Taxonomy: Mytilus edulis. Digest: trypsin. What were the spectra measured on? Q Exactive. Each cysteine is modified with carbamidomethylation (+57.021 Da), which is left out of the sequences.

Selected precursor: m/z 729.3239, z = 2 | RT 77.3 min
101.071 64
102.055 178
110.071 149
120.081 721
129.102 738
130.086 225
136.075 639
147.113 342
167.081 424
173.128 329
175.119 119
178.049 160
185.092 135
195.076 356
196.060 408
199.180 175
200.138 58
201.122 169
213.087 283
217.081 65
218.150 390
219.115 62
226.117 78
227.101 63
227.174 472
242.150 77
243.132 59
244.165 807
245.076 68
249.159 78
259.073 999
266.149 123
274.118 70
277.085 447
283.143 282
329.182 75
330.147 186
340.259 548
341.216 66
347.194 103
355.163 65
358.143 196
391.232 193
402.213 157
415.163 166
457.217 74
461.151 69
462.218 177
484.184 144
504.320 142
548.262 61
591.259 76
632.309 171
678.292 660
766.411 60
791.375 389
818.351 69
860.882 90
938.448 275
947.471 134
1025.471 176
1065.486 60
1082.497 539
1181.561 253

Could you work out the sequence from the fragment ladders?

The neutral mass calculated from the precursor m/z 729.3239 and charge 2+ is 1456.633 Da.

y series from the C-terminal end, starting value H2O + H+ (19.018):
y1 147.113: +128.095 = K
y2 218.150: +71.037 = A
y3 347.194: +129.044 = E
y4 462.218: +115.024 = D
y5 591.259: +129.041 = E
y6 678.292: +87.033 = S
y7 791.375: +113.083 = L/I
y8 938.448: +147.073 = F
y9 1025.471: +87.023 = S
y10 1082.497: +57.026 = G
y11 1181.561: +99.064 = V
From the final y ion to the full peptide (MH+): 276.08 = maybe E + M(+15.99); order not shown

So far the sequence reads [276.08]VGSFLSEDEAK, with masses in place of the unread parts. Mass does not tell L from I, so L stands for either.

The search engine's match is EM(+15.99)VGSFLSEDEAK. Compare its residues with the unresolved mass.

EM(+15.99) weighs 276.078, for the gap of 276.08.
Total: 1456.639 Da calculated, 1456.633 Da from the precursor.

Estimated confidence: confident
Annotated peaks: {"a(1)": 102.055, "immonium F": 120.081, "y(1)-H2O": 129.102, "y(1)-NH3": 130.086, "y(1)": 147.113, "y(2)-H2O": 200.138, "y(2)-NH3": 201.122, "b(2)-CH4SO": 213.087, "internal SE": 217.081, "y(2)": 218.150, "internal ED": 245.076, "b(2)-H2O": 259.073, "b(2)": 277.085, "y(3)-H2O": 329.182, "y(3)": 347.194, "b(3)-H2O": 358.143, "b(4)-H2O": 415.163, "internal SEDE": 461.151, "y(4)": 462.218, "y(5)": 591.259, "y(6)": 678.292, "y(7)": 791.375, "y(8)": 938.448, "y(9)": 1025.471, "y(10)": 1082.497, "y(11)": 1181.561}